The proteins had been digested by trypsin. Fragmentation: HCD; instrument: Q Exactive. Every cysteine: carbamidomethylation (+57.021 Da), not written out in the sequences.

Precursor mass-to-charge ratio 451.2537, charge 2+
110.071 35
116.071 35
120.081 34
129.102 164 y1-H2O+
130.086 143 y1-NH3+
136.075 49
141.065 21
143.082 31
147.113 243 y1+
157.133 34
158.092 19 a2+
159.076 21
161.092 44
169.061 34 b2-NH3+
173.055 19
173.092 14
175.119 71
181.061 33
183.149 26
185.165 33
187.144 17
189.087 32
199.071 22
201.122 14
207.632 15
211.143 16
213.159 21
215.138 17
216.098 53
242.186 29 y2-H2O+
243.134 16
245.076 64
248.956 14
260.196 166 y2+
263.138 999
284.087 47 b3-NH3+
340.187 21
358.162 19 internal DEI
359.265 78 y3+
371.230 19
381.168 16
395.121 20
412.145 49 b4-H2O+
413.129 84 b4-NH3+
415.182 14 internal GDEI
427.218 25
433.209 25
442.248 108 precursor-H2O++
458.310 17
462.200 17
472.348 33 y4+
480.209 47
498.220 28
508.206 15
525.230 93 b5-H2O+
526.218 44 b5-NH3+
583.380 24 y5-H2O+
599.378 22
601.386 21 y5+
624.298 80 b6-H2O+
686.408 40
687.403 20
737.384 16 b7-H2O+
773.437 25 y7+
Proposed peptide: QGDEIVLK [99%]
Theoretical neutral mass: 900.4916 Da | Mass error: +1.3 ppm | Matched intensity: 42% | Cleavages seen: 6 of 7